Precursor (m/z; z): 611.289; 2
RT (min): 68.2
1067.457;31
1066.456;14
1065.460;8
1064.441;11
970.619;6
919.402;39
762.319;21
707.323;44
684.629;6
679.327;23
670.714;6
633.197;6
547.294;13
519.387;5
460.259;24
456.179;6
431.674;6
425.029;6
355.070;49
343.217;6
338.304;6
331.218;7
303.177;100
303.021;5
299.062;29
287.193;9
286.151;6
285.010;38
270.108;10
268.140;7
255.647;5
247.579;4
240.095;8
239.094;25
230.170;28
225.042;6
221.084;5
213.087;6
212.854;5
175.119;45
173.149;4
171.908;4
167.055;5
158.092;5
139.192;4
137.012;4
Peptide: [TMT6plex]-TESC[Carbamidomethyl]PDGAR
Conf.: near certain
Molecular formula: C45[13C]4H81N14[15N]O19S
Intensity explained: 52%
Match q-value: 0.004
Organism: Homo sapiens
Fragment matches: 158.092 [y1-NH3+] | 175.119 [y1+] | 213.087 [int. PD] | 230.170 [whole tag] | 270.108 [int. PDG] | 286.151 [y3-NH3+] | 303.177 [y3+] | 331.218 [b1+] | 460.259 [b2+] | 547.294 [b3+] | 679.327 [a4+] | 707.323 [b4+] | 762.319 [y7+] | 919.402 [b6+]

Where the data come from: The sample was taken from Homo sapiens. Recorded for this sample: material: lung tissue; clinical group: never-smoker lung adenocarcinoma without EGFR or ALK alteration; extract: tryptic peptides, high-pH reversed-phase fraction, global proteome; fraction: 24. The digesting enzyme was trypsin. Instrument and fragmentation method: Q Exactive, HCD.